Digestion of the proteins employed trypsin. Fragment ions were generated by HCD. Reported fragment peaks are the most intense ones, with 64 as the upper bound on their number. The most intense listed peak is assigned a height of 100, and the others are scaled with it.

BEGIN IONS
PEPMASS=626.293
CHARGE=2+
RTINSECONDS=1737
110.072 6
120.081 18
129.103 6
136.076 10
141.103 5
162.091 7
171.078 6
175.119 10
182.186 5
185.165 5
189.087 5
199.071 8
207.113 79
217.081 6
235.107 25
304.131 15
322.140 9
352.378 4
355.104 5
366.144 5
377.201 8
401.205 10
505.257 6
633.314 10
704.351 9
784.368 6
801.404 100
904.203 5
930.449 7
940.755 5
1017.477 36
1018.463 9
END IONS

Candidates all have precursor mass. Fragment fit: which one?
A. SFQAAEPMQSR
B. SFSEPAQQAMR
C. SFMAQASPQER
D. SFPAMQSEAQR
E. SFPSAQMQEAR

SFSEPAQQAMR (B). Matches among the b and y ions: 3 for A, 11 for B, 4 for C, 3 for D and 3 for E.

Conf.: 99%
Interpreted peaks: 175.12 is y1, 377.20 is y3, 505.26 is y4, 633.31 is y5, 704.35 is y6, 801.40 is y7, 401.21 is y7++, 930.45 is y8, 1017.48 is y9, 235.11 is b2, 322.14 is b3, 304.13 is b3-H2O, 207.11 is a2, 189.09 is internal SE-CO, 199.07 is internal SE-H2O, 217.08 is internal SE, 120.08 is immonium F